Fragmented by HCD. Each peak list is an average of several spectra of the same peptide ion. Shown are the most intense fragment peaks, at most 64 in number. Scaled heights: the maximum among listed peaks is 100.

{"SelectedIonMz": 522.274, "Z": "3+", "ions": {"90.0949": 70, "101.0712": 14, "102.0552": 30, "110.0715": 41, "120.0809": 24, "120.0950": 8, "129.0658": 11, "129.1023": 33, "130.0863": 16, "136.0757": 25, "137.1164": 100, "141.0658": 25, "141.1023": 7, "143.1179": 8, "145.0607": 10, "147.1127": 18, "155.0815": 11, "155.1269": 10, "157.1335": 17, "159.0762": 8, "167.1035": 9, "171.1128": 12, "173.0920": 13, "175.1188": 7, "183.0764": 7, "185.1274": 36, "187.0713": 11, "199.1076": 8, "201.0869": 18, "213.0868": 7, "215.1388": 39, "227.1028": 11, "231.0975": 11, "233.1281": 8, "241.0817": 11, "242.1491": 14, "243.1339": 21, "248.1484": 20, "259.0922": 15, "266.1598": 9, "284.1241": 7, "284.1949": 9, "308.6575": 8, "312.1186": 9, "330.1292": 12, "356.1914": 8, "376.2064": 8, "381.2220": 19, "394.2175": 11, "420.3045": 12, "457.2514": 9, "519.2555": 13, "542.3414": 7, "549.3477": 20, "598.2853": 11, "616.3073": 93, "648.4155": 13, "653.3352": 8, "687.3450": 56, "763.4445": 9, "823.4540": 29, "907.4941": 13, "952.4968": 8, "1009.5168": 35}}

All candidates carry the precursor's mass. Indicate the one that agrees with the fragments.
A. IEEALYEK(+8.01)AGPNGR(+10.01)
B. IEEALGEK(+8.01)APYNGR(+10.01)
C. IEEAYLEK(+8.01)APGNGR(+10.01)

The answer is B. How many b and y ions match? 5 for A, 11 for B and 4 for C.

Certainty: secure, 99%
Peak assignments: 185.1274 -> y1+ | 242.1491 -> y2+ | 356.1914 -> y3+ | 519.2555 -> y4+ | 616.3073 -> y5+ | 308.6575 -> y5++ | 687.3450 -> y6+ | 823.4540 -> y7+ | 952.4968 -> y8+ | 1009.5168 -> y9+ | 243.1339 -> b2+ | 653.3352 -> b12-H2O++ | 215.1388 -> a2+ | 312.1186 -> EEA-H2O internal | 330.1292 -> EEA internal | 394.2175 -> GEK(+8.01)A internal | 102.0552 -> immonium E | 136.0757 -> immonium Y